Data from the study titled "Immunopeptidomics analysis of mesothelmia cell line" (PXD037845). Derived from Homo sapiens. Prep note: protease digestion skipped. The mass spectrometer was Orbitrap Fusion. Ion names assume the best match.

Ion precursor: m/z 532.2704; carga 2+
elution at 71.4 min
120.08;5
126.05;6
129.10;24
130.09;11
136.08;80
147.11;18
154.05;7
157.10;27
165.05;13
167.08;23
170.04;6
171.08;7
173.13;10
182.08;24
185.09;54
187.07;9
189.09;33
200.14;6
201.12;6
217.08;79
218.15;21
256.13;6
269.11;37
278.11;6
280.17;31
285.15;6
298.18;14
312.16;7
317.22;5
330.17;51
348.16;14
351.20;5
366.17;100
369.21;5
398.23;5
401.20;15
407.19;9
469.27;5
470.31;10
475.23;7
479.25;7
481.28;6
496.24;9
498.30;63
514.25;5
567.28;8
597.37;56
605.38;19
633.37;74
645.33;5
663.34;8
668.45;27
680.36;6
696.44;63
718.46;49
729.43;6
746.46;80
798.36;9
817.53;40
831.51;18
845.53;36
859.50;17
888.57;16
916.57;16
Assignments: 136.08: immonium Y, 182.08: y1, 189.09: a2, 217.08: b2, 256.13: internal APS, 269.11: y2, 280.17: internal PSL-H2O, 298.18: internal PSL, 312.16: b3-H2O, 330.17: b3, 348.16: y3-H2O, 366.17: y3, 369.21: internal LAPS, 401.20: b4, 479.25: y4, 567.28: b6-H2O, 645.33: y6-H2O, 663.34: y6, 680.36: b7-H2O
Peptide call: SELAPSLPSY
Conf.: 99%
Alternatives: none in contention
PTMs: none
Chemical formula: C48H74N10O17
Precursor mass error: +2.7 ppm
Share of listed intensity explained: 37%
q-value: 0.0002